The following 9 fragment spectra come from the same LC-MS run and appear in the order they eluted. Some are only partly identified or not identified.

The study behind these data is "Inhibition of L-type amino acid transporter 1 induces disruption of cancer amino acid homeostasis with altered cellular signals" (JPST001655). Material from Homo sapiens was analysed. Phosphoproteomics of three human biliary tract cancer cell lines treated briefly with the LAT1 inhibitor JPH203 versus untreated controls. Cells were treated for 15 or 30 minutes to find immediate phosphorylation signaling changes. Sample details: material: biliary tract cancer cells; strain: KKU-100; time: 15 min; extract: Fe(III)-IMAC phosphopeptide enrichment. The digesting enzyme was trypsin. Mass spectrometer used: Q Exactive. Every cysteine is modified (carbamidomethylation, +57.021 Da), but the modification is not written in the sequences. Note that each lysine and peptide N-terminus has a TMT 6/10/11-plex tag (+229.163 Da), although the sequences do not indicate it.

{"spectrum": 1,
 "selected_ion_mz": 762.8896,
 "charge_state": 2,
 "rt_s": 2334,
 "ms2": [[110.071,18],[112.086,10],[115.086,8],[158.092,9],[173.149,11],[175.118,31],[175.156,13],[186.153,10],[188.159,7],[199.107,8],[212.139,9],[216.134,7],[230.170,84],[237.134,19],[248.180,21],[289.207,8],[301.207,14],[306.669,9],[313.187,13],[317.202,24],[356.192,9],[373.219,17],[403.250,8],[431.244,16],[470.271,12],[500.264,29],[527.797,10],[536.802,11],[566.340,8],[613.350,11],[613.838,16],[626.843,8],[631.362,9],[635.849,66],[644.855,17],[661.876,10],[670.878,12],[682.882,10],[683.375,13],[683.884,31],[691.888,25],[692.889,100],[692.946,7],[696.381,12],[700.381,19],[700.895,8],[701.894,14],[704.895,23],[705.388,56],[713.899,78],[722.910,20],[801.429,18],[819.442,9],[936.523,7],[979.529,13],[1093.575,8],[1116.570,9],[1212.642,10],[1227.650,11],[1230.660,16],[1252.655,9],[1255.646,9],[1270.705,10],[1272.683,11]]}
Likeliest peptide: SNSLS[+79.9663]TPRPTR (toss-up, 50%); or SNSLST[+79.9663]PRPTR (toss-up, 45%)
These differ only in where the modification sits.
Protein match: Centrosomal protein of 170 kDa protein B (CEP170B, Q9Y4F5)
Fragment ions (top candidate): 230.170 whole tag, 713.899 p-H3PO4++, 175.118 y1, 500.264 b3-H2O, 317.202 b1, 700.381 b5-H3PO4, 801.429 b6-H3PO4, 373.219 y3, 431.244 b2, 613.350 b4-H2O, 112.086 imm R-NH3, 527.797 b8-H3PO4++, 158.092 y1-NH3, 631.362 b4, 356.192 y3-NH3, 626.843 b10-H3PO4++, 403.250 a2, 289.207 a1

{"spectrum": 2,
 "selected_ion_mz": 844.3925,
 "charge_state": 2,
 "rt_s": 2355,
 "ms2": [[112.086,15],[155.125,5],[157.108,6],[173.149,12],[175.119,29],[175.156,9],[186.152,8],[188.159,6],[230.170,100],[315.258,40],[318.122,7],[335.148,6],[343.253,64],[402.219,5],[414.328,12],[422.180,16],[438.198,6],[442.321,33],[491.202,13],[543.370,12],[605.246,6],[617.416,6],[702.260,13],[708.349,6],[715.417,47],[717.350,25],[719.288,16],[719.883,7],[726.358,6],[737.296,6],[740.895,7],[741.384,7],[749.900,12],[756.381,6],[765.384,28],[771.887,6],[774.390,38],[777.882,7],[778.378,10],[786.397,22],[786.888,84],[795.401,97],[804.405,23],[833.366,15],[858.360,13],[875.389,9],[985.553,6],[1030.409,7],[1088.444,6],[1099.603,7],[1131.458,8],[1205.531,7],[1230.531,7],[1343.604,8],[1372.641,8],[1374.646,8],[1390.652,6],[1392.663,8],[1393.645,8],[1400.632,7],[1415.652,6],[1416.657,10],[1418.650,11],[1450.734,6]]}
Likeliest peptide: LVTGDRNNS[+79.9663]SCR (very likely, 90%); or LVTGDRNNSS[+79.9663]CR (long shot, 5%)
These differ only in where the modification sits.
Intensity explained: 52%
Protein match: Gap junction alpha-1 protein (GJA1, P17302)
Order not shown by the fragments: G4-D5, R6-N7
Fragment ions (top candidate): 230.170 whole tag, 795.401 p-H3PO4++, 343.253 b1, 715.417 b5, 315.258 a1, 442.321 b2, 175.119 y1, 422.180 y3, 719.288 y6-H3PO4, 112.086 imm R-NH3, 491.202 y4-H3PO4, 414.328 a2, 543.370 b3, 875.389 y7-H3PO4, 1099.603 b8, 318.122 y2-NH3, 335.148 y2, 438.198 y7-H3PO4++, 605.246 y5-H3PO4, 157.108 y1-H2O, 708.349 b11-H3PO4++, 985.553 b7

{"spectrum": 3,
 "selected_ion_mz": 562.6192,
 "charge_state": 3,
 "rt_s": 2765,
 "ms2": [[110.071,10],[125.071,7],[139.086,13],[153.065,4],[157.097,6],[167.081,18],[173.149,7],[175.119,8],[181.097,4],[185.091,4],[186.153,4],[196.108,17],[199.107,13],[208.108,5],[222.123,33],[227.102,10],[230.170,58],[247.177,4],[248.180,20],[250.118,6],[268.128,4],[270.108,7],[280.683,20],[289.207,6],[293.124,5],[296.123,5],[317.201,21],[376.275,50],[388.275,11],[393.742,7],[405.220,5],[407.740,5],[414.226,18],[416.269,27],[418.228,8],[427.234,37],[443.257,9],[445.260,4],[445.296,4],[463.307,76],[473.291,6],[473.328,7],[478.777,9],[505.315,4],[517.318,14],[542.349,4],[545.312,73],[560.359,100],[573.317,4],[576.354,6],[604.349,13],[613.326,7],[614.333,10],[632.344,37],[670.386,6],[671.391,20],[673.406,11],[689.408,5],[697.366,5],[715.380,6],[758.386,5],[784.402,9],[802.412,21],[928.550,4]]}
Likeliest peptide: SVESTS[+79.9663]PEPSK (very likely, 90%); or SVEST[+79.9663]SPEPSK (long shot, 10%)
These differ only in where the modification sits.
Intensity explained: 65%
Protein match: Protein SON (SON, P18583)
Order not shown by the fragments: T5-P7
Fragment ions (top candidate): 560.359 y3, 463.307 y2, 545.312 b3, 230.170 whole tag, 376.275 y1, 632.344 b4, 416.269 b2, 317.201 b1, 802.412 b6-H3PO4, 671.391 y4-H2O, 280.683 y3++, 167.081 internal PS-H2O, 517.318 a3, 604.349 a4, 199.107 internal PE-CO, 388.275 a2, 227.102 internal PE, 614.333 b4-H2O, 715.380 b5-H2O, 289.207 a1, 157.097 internal PS-CO, 689.408 y4, 445.296 y2-H2O, 542.349 y3-H2O, 185.091 internal PS

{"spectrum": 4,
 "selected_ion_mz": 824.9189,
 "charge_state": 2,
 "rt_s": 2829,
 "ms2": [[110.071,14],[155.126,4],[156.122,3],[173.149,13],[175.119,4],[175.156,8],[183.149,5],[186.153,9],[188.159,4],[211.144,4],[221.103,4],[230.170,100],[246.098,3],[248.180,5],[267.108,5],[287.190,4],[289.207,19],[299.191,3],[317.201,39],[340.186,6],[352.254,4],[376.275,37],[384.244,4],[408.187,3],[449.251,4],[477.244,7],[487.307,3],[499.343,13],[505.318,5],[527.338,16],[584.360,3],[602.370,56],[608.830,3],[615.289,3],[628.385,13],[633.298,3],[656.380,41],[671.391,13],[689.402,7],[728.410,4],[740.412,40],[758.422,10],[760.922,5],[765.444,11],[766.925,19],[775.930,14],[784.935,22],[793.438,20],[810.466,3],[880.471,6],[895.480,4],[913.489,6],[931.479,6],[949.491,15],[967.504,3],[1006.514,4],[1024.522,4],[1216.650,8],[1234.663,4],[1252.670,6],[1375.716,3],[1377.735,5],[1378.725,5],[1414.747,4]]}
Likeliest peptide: SPLEHSS[+79.9663]PEK (very likely, 95%)
Intensity explained: 67%
Protein match: Unconventional myosin-IXb (MYO9B, Q13459)
Order not shown by the fragments: P2-L3
Fragment ions: 230.170 whole tag, 602.370 y3, 656.380 b4, 317.201 b1, 376.275 y1, 793.438 b5, 289.207 a1, 527.338 b3, 949.491 b7-H3PO4, 110.071 imm H, 775.930 p-H3PO4++, 499.343 a3, 628.385 a4, 671.391 y4-H3PO4, 765.444 a5, 758.422 y5-H3PO4, 477.244 internal PLEH, 340.186 internal PLE, 880.471 b6, 183.149 internal PL-CO, 505.318 y2, 267.108 internal EH, 895.480 y6-H3PO4, 1234.663 y9-H3PO4, 1024.522 y7-H3PO4, 211.144 internal PL, 584.360 y3-H2O, 487.307 y2-H2O

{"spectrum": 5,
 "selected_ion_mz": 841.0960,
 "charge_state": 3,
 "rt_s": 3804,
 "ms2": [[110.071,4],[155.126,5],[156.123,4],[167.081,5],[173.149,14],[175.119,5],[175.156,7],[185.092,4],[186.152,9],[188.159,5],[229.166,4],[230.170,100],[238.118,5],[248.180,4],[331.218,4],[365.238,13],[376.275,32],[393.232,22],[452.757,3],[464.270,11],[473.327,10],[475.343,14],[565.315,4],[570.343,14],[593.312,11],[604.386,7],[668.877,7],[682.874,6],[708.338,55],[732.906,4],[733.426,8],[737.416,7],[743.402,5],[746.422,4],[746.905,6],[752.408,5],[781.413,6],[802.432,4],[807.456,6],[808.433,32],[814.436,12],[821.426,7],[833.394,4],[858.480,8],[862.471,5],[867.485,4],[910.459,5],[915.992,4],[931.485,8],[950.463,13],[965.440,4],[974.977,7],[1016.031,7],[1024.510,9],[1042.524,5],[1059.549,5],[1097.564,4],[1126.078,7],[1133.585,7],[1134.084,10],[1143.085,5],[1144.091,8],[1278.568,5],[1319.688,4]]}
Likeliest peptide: YAEDIEGKQS[+79.9663]EEEVK (near certain, 99%)
Intensity explained: 65%
Protein match: Chromodomain-helicase-DNA-binding protein 9 (CHD9, Q3L8U1)
Order not shown by the fragments: G7-K8
Fragment ions: 230.170 whole tag, 708.338 b4, 808.433 p-H3PO4+++, 376.275 y1, 393.232 b1, 475.343 y2, 950.463 b6, 365.238 a1, 464.270 b2, 593.312 b3, 1024.510 b14-H3PO4++, 858.480 y11-H3PO4++, 931.485 y6-H3PO4, 733.426 y4, 604.386 y3, 1016.031 y14-H3PO4++, 821.426 b5, 737.416 y9-H3PO4++, 974.977 b13-H3PO4++, 682.874 b8++, 746.905 b9++, 781.413 b10-H3PO4++, 910.459 b12-H3PO4++, 862.471 y5, 1059.549 y7-H3PO4, 915.992 y12-H3PO4++, 565.315 a3

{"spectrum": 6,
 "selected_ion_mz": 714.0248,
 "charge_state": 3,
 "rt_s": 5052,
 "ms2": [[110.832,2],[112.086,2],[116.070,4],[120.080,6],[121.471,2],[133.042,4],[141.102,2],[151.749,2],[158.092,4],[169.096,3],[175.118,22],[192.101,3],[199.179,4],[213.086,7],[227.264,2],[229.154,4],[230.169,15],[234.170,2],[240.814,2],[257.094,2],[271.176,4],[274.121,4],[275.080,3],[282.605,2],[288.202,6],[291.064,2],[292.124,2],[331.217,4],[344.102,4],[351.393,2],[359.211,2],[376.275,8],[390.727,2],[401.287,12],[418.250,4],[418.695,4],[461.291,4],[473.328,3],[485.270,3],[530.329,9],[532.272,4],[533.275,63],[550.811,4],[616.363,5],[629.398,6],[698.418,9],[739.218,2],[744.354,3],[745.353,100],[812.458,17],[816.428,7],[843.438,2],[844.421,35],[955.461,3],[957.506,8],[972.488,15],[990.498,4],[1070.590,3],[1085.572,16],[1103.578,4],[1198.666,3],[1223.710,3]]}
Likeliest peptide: TSDPDVILCNS[+79.9663]VELIR (near certain, 99%)
Intensity explained: 78%
Protein match: Probable RNA polymerase II nuclear localization protein SLC7A6OS (SLC7A6OS, Q96CW6)
Order not shown by the fragments: P4-D5, C9-S11
Fragment ions: 745.353 b5, 533.275 b3, 844.421 b6, 175.118 y1, 812.458 y7-H3PO4, 1085.572 y9-H3PO4, 972.488 y8-H3PO4, 230.169 whole tag, 401.287 y3, 530.329 y4, 698.418 y6-H3PO4, 957.506 b7, 816.428 a6, 213.086 internal DP, 288.202 y2, 629.398 y5, 274.121 internal LC, 158.092 y1-NH3, 133.042 imm C(cam), 418.250 b2, 271.176 y2-NH3, 331.217 b1, 1198.666 y10-H3PO4, 1070.590 b8, 275.080 internal CN, 112.086 imm R-NH3

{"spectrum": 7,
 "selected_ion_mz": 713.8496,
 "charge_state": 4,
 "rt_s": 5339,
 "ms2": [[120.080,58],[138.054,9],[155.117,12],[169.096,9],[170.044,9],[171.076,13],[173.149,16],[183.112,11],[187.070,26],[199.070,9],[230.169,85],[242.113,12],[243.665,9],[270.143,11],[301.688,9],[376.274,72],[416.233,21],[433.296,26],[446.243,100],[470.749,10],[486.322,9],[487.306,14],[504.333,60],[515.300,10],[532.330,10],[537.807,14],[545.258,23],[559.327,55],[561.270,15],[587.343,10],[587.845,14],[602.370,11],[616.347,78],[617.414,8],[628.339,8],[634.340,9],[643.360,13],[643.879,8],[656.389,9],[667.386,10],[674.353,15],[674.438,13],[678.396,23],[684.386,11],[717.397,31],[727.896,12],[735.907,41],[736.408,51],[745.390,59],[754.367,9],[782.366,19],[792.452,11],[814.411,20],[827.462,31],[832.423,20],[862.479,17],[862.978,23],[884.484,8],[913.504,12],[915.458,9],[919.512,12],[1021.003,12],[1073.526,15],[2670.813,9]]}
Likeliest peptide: TDLGESTAS[+79.9663]LDS[+79.9663]IVRDEGIQK (likely, 80%); or TDLGEST[+79.9663]ASLDS[+79.9663]IVRDEGIQK (long shot, 15%)
These differ only in where the modification sits.
Protein match: Cadherin EGF LAG seven-pass G-type receptor 1 (CELSR1, Q9NYQ6)
Fragment ions (top candidate): 446.243 b2, 230.169 whole tag, 616.347 b4, 376.274 y1, 504.333 y2, 745.390 b5, 559.327 b3, 736.408 y11-H3PO4++ M+1, 735.907 y11-H3PO4++, 717.397 a5, 187.070 internal GE, 678.396 y10-H3PO4++, 832.423 b6, 814.411 b6-H2O, 1073.526 b9-H3PO4, 587.845 y8++ M+1, 537.807 y7++, 487.306 y2-NH3, 674.438 y4, 792.452 y12-H3PO4++, 587.343 y8++, 915.458 b7-H2O, 486.322 y2-H2O, 617.414 y3, 643.879 y9++

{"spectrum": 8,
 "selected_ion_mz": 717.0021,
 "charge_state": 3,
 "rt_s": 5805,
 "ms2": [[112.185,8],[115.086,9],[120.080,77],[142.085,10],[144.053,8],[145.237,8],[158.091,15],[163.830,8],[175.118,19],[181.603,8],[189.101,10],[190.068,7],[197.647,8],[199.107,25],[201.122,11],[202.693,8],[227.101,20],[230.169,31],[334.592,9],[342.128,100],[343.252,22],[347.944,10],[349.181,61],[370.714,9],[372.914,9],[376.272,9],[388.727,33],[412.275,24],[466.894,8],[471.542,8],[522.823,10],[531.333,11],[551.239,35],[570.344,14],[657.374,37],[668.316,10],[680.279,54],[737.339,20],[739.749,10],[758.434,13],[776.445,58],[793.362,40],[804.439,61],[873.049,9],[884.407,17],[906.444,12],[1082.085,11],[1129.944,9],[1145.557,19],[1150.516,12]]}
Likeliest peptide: LS[+79.9663]TGSFPEDLLESDSSR (very likely, 85%); or LST[+79.9663]GSFPEDLLESDSSR (long shot, 10%)
These differ only in where the modification sits.
Intensity explained: 69%
Protein match: Rho guanine nucleotide exchange factor 11 (ARHGEF11, O15085)
Order not shown by the fragments: S2-G4, S5-P7, E8-D9, S13-D14
Fragment ions (top candidate): 342.128 internal PED, 120.080 imm F, 804.439 b6-H3PO4, 349.181 y3, 680.279 y6, 793.362 y7, 657.374 b5-H3PO4, 551.239 y5, 230.169 whole tag, 199.107 internal PE-CO, 412.275 b2-H3PO4, 343.252 b1, 227.101 internal PE, 737.339 b5-H2O, 175.118 y1, 1145.557 b9-H3PO4, 884.407 b6-H2O, 158.091 y1-NH3, 570.344 b4-H3PO4, 1150.516 y10, 906.444 y8, 668.316 b4

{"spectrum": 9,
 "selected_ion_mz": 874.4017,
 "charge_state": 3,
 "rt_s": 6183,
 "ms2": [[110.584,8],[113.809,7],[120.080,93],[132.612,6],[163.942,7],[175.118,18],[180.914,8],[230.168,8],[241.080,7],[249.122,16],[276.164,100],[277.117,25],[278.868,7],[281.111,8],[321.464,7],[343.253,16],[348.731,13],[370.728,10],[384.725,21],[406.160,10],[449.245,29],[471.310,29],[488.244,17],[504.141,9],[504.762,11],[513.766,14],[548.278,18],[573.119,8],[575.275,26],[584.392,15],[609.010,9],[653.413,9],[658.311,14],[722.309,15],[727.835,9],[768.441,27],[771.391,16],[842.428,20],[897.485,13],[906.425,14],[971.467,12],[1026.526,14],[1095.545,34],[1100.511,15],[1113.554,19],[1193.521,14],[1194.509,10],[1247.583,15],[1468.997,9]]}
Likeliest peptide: LQLS[+79.9663]DEESVFEEALM[+15.9949]SPDTR (near certain, 99%)
Intensity explained: 70%
Protein match: Pleckstrin homology-like domain family B member 2 (PHLDB2, Q86SQ0)
Order not shown by the fragments: S4-E12, A13-L14, P17-D18
Fragment ions: 276.164 y2, 120.080 imm F, 471.310 b2, 768.441 b5-H3PO4, 575.275 y5, 277.117 internal FE, 842.428 y8-CH4SO, 1113.554 b8-H3PO4, 175.118 y1, 488.244 y4, 249.122 internal FE-CO, 771.391 y7-CH4SO, 343.253 b1, 1100.511 y10-CH4SO, 722.309 y6, 1247.583 y11-CH4SO, 584.392 b3, 658.311 y6-CH4SO, 1026.526 b7-H3PO4, 906.425 y8, 1193.521 b8-H2O, 897.485 b6-H3PO4, 971.467 y9-CH4SO, 406.160 internal FEE, 1194.509 b8-NH3, 653.413 b4-H3PO4, 230.168 whole tag